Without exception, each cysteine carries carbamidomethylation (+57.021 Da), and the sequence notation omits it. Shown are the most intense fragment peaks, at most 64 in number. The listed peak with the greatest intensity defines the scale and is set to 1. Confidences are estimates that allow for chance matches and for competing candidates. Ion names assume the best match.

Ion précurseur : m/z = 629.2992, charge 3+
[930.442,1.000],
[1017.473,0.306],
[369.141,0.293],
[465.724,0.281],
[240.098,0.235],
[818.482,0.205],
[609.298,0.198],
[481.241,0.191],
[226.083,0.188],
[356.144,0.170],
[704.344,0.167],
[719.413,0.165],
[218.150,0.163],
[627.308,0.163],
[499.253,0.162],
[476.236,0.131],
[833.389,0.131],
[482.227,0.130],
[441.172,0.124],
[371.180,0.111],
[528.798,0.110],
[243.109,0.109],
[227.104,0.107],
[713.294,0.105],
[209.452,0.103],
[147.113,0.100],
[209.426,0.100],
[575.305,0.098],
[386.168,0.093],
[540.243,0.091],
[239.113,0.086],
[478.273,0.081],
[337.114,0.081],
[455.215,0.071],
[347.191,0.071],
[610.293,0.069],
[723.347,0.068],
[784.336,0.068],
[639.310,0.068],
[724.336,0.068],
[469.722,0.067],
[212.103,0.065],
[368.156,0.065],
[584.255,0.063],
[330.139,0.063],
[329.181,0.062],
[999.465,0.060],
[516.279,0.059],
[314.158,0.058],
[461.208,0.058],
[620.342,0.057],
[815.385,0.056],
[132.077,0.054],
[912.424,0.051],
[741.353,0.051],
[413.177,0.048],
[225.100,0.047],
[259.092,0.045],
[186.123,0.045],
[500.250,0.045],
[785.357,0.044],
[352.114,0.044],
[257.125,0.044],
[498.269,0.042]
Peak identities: 147.113 = y1 +K; 218.150 = y2 +A; 347.191 = y3 +E; 476.236 = y4 +E; 575.305 = y5 +V; 704.344 = y6 +E; 833.389 = y7 +E; 930.442 = y8 +P; 465.724 = y8++; 1017.473 = y9 +S; 815.385 = y14++; 257.125 = b2 +QQ; 386.168 = b3 +E; 499.253 = b4 +L; 627.308 = b5 +Q; 741.353 = b6 +N; 329.181 = y3-H2O; 912.424 = y8-H2O; 999.465 = y9-H2O; 239.113 = b2-H2O; 240.098 = b2-NH3; 368.156 = b3-H2O; 369.141 = b3-NH3; 481.241 = b4-H2O; 482.227 = b4-NH3; 609.298 = b5-H2O; 723.347 = b6-H2O; 227.104 = int PE; 243.109 = int QN; 259.092 = int EE; 330.139 = int NQS; 356.144 = int PEE; 455.215 = int PEEV; 584.255 = int PEEVE; 713.294 = int PEEVEE
Peptide candidates:
1. QQELQNQSPEEVEEAK: high, 99%
Modified residues: none
Formula: C77H124N22O33
Theoretical neutral mass: 1884.8701 Da
Error: +3.0 ppm
Bond coverage: 14 of 15
Species: Toxoplasma gondii
Measured neutral mass: 1884.876 Da
Order taken from the database: none

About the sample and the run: The sample derives from Toxoplasma gondii GT1. Conditions of this sample: material: tachyzoites. The peptides result from digestion with trypsin. Data were collected on Q Exactive.